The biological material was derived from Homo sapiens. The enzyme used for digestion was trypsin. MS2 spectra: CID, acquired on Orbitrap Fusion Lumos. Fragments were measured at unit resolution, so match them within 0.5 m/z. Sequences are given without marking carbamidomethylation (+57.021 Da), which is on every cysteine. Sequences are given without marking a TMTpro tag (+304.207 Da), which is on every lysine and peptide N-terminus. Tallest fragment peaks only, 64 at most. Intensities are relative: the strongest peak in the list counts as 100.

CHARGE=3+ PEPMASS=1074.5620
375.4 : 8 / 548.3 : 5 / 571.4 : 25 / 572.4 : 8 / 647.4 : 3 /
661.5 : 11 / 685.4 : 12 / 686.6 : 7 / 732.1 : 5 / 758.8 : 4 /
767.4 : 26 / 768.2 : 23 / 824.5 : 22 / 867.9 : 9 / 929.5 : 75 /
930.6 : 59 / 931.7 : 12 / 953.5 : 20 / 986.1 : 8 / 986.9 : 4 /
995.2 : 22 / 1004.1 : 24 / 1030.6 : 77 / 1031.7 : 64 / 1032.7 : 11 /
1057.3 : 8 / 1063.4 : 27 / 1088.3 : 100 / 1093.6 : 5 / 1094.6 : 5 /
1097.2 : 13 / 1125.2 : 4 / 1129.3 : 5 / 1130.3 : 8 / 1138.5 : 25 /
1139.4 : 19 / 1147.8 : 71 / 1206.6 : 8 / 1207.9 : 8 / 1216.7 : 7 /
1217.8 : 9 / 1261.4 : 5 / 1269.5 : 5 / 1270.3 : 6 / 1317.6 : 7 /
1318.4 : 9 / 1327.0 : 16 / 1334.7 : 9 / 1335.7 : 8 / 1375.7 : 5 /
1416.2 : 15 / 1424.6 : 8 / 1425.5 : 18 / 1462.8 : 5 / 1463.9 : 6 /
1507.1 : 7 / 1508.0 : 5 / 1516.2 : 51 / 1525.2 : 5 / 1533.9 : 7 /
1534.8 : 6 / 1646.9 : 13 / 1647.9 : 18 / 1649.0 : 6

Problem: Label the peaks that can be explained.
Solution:
y3: 375.4
b3: 548.3
y5: 571.4
y5 13C: 572.4
b4: 661.5
y6: 685.4
b12 2+: 767.4
b14 2+: 867.9
y8: 929.5
y9: 1030.6
y9 13C: 1031.7
b8: 1093.6
b9: 1206.6
y10: 1216.7
b10: 1334.7
b10 13C: 1335.7
y26 2+: 1416.2
b24 2+: 1424.6
b11: 1462.8
b11 13C: 1463.9
b12: 1533.9
b12 13C: 1534.8
b13: 1646.9

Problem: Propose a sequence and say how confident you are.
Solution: SGVISDTELQQALSNGTWTPFNPVTVR - 0.99

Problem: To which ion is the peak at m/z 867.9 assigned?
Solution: Ion b14 2+ is the peak at m/z 867.9: the first 14 residues (SGVISDTELQQALS), charge 2+.

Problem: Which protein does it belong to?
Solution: Programmed cell death protein 6 (PDCD6, O75340), residues 40 to 66.

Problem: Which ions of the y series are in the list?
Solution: y3, y5, y6, y8, y9, y10 and y26.